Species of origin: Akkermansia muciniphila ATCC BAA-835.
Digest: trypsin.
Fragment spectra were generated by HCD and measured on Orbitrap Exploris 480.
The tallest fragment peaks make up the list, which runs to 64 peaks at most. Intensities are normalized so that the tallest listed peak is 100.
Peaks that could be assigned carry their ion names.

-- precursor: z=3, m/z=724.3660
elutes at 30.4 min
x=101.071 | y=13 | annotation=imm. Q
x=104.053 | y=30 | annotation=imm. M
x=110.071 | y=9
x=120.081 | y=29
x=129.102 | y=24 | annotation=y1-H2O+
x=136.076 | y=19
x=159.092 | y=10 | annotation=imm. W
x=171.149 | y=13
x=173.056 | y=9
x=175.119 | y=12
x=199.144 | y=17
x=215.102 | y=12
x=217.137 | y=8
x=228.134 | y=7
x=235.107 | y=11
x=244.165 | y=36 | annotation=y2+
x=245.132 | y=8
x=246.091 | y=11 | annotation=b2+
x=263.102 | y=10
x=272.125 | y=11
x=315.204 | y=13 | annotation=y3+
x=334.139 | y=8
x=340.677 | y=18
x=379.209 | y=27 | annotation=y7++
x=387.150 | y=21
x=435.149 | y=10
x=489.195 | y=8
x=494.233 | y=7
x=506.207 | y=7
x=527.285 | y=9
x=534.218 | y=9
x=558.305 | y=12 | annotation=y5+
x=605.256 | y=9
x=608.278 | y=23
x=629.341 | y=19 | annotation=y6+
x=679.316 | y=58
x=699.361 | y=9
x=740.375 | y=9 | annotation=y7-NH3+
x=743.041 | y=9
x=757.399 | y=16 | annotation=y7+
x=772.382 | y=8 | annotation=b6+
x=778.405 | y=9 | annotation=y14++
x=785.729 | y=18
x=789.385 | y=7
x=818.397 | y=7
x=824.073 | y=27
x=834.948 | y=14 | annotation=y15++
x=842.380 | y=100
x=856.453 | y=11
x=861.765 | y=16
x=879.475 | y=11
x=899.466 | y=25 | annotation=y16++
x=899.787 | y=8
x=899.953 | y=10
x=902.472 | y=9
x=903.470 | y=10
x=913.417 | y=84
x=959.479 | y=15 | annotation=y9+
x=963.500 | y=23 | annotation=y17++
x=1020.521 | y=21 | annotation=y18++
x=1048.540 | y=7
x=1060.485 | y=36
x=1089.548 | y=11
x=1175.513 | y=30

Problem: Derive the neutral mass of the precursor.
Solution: It is 2170.076 Da, since (m/z − 1.00728) × 3 gives that value.

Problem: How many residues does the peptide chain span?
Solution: Length: 19 residues.

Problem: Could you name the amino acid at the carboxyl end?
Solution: Lysine (K)

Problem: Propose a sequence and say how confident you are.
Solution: MNQELRPETLCVQAGWAPK
Confidence: 99%
Could also be: nothing close
Probably co-isolated: GDVDFAYANDFGR/2 at m/z 723.82, with b2+ 173.056, y1+ 175.119, b3+ 272.125, b4+ 387.150, y4+ 494.233, b5+ 534.218, b6+ 605.256, y5+ 608.278, y6+ 679.316, y7+ 842.380, y8+ 913.417, y9+ 1060.485, y10+ 1175.513